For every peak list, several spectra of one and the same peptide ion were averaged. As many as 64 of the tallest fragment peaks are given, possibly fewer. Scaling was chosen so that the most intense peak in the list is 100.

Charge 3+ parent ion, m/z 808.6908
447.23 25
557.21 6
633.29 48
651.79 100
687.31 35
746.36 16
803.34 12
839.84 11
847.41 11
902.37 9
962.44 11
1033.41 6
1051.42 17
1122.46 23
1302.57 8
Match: SSLNDSTNTMAPQDDTLGEGQSR
How sure: 0.90
Mods: none
Elemental formula: C94H154N30O43S
Monoisotopic mass: 2423.0507 Da
Share of listed intensity explained: 97%
Fragment matches:
447.23 25 y4
557.21 6 int(PQDDT)
633.29 48 y6
651.79 100 y12^2+
687.31 35 y13^2+
746.36 16 y7
803.34 12 y15^2+
839.84 11 ?
847.41 11 y8
902.37 9 b9-H2O
962.44 11 y9
1033.41 6 b10-H2O
1051.42 17 b10
1122.46 23 b11
1302.57 8 y12

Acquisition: The sample comes from Zea mays. Fragmented using CID.